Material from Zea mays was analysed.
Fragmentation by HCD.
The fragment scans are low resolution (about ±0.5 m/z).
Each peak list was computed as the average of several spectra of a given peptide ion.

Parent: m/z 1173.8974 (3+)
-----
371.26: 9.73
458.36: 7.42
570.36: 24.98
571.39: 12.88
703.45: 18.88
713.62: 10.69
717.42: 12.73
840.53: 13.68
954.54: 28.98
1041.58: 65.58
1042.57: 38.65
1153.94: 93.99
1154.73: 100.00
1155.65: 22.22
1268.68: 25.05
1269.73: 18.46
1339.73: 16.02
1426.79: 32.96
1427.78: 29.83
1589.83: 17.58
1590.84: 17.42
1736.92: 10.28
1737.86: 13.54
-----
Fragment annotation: y6 at 703.45, y7 +H at 840.53, y9 +GG at 954.54, y10 +S at 1041.58, y11 +I at 1154.73, y12 +N at 1268.68, y13 +A at 1339.73, y14 +S at 1426.79, y15 +Y at 1589.83, y16 +F at 1736.92, y21 2+ at 1153.94, y10 M+1 at 1042.57, y11 M+1 at 1155.65, y12 M+1 at 1269.73, y14 M+1 at 1427.78, y15 M+1 at 1590.84, y16 M+1 at 1737.86
Candidate: ELLQQAGFNGGVPITEEFYSANISGGHNDDLAR (prob. 0.90)
Modifications: none
Theoretical neutral mass: 3518.6702 Da
Explained intensity: 88%
Stretches of unproven order: E1-V12, P13-E17, N28-R33